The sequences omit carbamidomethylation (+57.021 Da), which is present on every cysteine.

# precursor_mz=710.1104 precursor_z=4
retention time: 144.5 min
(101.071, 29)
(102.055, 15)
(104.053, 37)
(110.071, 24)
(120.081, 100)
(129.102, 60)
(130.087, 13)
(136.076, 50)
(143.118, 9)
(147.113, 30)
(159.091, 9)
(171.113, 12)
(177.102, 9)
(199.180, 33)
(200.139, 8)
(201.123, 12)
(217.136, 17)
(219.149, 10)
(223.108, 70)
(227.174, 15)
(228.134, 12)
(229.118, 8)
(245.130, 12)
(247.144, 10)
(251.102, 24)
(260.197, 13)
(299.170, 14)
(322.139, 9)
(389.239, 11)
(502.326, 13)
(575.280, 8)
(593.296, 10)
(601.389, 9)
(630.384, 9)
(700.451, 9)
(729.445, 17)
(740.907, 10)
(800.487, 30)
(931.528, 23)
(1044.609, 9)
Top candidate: SYATGIQAQGGTNINDAMLMAVQLLEK
Conf.: 90%
PTMs: none
Error: +0.9 ppm
Bonds covered: 11 of 26
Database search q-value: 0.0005
Protein's organism: Bos taurus
Observed mass: 2836.412 Da
Peak annotations:
101.071	immonium Q
102.055	immonium E
104.053	immonium M
129.102	y1-H2O
130.087	y1-NH3
136.076	immonium Y
143.118	GI-CO internal
147.113	y1
171.113	GI internal
199.180	LL-CO internal
200.139	NI-CO internal
217.136	ML-CO internal
223.108	a2
227.174	LL internal
228.134	NI internal
245.130	ML internal
251.102	b2
299.170	GIQ internal
322.139	b3
389.239	y3
502.326	y4
575.280	b6-H2O
593.296	b6
630.384	y5
729.445	y6
800.487	y7
931.528	y8
1044.609	y9

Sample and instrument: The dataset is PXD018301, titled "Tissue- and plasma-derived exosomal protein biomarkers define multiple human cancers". Species in the dataset: Homo sapiens and Mus musculus. The study profiles the proteome of exosomes and exomeres from cancer cell lines, tissue explants, plasma and other bodily fluids to find pan-exosome markers and cancer-specific exosomal protein biomarkers. Proteins were proteolysed with trypsin. Precursor fragmentation: HCD.